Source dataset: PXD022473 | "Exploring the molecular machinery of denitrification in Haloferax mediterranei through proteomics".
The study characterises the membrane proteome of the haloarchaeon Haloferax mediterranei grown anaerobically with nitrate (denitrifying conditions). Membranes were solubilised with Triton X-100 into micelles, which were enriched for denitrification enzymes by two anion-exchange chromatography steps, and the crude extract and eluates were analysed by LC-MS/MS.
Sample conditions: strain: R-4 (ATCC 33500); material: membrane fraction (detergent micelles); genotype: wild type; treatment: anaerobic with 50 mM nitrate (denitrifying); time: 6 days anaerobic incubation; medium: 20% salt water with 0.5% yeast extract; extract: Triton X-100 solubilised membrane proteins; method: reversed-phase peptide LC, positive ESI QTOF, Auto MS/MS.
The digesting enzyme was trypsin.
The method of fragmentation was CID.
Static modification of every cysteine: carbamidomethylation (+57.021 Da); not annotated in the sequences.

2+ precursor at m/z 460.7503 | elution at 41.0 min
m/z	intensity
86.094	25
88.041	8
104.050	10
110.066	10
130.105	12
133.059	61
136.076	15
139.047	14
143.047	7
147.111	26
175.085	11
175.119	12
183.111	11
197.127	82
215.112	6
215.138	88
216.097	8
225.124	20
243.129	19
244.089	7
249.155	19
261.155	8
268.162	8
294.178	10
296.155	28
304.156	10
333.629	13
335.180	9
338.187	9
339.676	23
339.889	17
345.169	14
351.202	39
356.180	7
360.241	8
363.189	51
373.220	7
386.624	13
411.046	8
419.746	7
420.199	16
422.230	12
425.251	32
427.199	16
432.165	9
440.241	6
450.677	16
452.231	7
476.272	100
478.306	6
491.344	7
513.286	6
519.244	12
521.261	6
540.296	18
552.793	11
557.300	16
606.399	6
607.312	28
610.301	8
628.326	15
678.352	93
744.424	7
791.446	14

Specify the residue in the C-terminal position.
Lysine, symbol K.

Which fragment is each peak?
86.094 [imm L/I]; 147.111 [y1+]; 215.138 [a2+]; 225.124 [b2-H2O+]; 243.129 [b2+]; 296.155 [b3-H2O+]; 304.156 [y5++]; 339.676 [y6++]; 363.189 [y3+]; 427.199 [b4-H2O+]; 452.231 [p-NH3++]; 476.272 [y4+]; 607.312 [y5+]; 678.352 [y6+]; 791.446 [y7+]

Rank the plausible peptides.
  EIAMLSEK (90%)

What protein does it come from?
Uncharacterized protein (HFX_1087, I3R3J3), residues 128 to 135.

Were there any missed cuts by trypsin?
Zero missed sites.

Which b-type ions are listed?
b2.

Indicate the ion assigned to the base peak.
m/z 476.272, ion y4+, the last 4 residues (LSEK), charge 1+.